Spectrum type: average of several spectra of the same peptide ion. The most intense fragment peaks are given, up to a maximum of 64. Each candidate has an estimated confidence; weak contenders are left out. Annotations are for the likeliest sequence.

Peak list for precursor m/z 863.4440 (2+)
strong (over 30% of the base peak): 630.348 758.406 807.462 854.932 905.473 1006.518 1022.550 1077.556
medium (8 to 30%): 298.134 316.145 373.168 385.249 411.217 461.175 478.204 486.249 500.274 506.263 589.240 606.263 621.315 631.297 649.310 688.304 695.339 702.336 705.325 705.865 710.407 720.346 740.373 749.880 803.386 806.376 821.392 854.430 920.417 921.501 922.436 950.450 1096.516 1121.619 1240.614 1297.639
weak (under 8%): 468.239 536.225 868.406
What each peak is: 630.348 = y6, 758.406 = y7, 905.473 = y8, 1006.518 = y9, 1077.556 = y10, 1240.614 = y11, 1297.639 = y12, 705.865 = y13^2+, 316.145 = b3, 486.249 = b5, 649.310 = b6, 720.346 = b7, 821.392 = b8, 1096.516 = b10, 740.373 = y14-H2O^2+, 298.134 = b3-H2O, 411.217 = b4-H2O, 468.239 = b5-H2O, 631.297 = b6-H2O, 702.336 = b7-H2O, 803.386 = b8-H2O, 950.450 = b9-H2O, 621.315 = a6, 854.430 = prec-H2O^2+
Call: DISLGYATFQPGTTVR
Confidence: 0.99
Formula: C77H120N20O25
Residues whose order the peaks leave open: D1-S3, P11-R16

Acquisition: The sample was sourced from Zea mays. Fragmentation technique: CID.